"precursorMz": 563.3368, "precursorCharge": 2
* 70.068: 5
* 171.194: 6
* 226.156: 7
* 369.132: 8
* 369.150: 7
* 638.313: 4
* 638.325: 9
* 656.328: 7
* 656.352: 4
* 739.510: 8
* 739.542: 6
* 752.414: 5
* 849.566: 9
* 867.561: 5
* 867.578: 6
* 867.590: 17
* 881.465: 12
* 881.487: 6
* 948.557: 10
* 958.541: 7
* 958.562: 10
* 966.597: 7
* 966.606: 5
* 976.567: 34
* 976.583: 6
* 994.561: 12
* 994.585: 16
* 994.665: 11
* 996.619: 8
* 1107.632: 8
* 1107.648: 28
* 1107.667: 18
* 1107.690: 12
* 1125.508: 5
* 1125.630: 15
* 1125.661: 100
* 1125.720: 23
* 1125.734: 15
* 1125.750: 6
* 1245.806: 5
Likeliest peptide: EEQLRPKLL 99%
Modifications: none | Formula: C50H88N14O15 | Theoretical neutral mass: 1124.6554 Da | Precursor mass error: +3.3 ppm | Matched intensity: 40% | Cleavages seen: 6 of 8 | Measured neutral mass: 1124.659 Da | Stretches of unproven order: L4-R5, P6-K7
Assigned peaks: 70.068 is Imm-P | 638.325 is b5-H2O | 656.328 is b5 | 739.510 is y6 | 867.578 is y7 | 881.487 is b7 | 976.567 is b8-H2O | 994.561 is b8 | 996.619 is y8 | 1125.661 is p

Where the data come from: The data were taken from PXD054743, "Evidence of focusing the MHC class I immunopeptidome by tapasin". Species sampled: Homo sapiens. Experimental condition: strain: LCL 721.220; material: B-lymphoblast cell line; genotype: HLA-B*44:05 with tapasin; extract: MHC class I immunoaffinity purified peptides, acid eluted; fraction: 6. The peptides were not produced by a protease digestion step. Instrument used: TripleTOF 5600.